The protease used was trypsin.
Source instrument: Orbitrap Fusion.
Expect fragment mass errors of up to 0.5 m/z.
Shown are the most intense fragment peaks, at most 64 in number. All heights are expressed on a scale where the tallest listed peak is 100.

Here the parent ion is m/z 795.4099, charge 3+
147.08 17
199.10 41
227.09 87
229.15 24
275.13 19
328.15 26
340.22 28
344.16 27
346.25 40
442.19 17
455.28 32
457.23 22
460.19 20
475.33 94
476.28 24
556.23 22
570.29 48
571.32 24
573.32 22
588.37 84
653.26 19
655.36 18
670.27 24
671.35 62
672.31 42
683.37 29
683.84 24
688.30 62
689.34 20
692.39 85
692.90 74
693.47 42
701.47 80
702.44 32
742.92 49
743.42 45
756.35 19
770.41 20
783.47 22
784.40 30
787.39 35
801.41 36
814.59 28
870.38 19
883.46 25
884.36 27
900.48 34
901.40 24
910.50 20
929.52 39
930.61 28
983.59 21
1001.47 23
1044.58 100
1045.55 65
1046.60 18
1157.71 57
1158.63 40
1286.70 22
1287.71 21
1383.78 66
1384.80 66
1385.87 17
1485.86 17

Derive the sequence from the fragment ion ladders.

The precursor ion (m/z 795.4099, charge 3+) has a neutral mass of 2383.208 Da.

y series, read from the C-terminus, starting from water plus a proton (19.018):
y1 147.08: +128.06 = K/Q
y2 275.13: +128.05 = K/Q
y3 346.25: +71.12 = A
y4 475.33: +129.08 = E
y5 588.37: +113.04 = L/I
y6 701.47: +113.10 = L/I
y7 814.59: +113.12 = L/I
y8 929.52: +114.93 = D
y9 1044.58: +115.06 = D
y10 1157.71: +113.13 = L/I
y11 1286.70: +128.99 = E
y12 1383.78: +97.08 = P
Subtracting the last y ion from MH+: 1000.44 = a gap of unknown composition

Reading from the N-terminal end, the b series starts at a proton (1.007):
b2 229.15: +228.14 = a gap that may be D + L/I, or E + V, or M + P, or N + N (this step gives no order)
b(n) 573.32: +344.17 = a gap of unknown composition
b(n) 688.30: +114.98 = D
b(n) 801.41: +113.11 = L/I
b(n) 900.48: +99.07 = V
b(n) 1001.47: +100.99 = T

What the steps support is [228.14][344.17]DLVTPELDDLLLEA(K/Q)(K/Q); they leave the rest open. Mass does not tell L from I, so L stands for either.

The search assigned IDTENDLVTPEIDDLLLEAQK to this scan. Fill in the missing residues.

ID weighs 228.111, for the gap of 228.14.
TEN weighs 344.133, for the gap of 344.17.
Its calculated mass is 2383.201 Da, and the precursor gives 2383.208.

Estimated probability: 0.99
Assigned peaks: y1 (147.08) | b2 (229.15) | y2 (275.13) | y3-H2O (328.15) | y3 (346.25) | y4-H2O (457.23) | y4 (475.33) | y4 isotope (476.28) | b5-NH3 (556.23) | b5 (573.32) | y5 (588.37) | b6-H2O (670.27) | y12-H2O++ or y6-H2O (683.37) | b6 (688.30) | b6 isotope (689.34) | y12++ (692.39) | y6 (701.47) | y6 isotope (702.44) | y13++ (742.92) | b7-H2O or y14-H2O++ (783.47) | b7-NH3 (784.40) | b7 (801.41) | y7 (814.59) | b8-NH3 (883.46) | b8 (900.48) | b8 isotope (901.40) | y8 (929.52) | y8 isotope (930.61) | b9-H2O (983.59) | b9 (1001.47) | y9 (1044.58) | y9 isotope (1045.55) | y10 (1157.71) | y10 isotope (1158.63) | y11 (1286.70) | y11 isotope (1287.71) | y12 (1383.78) | y12 isotope (1384.80)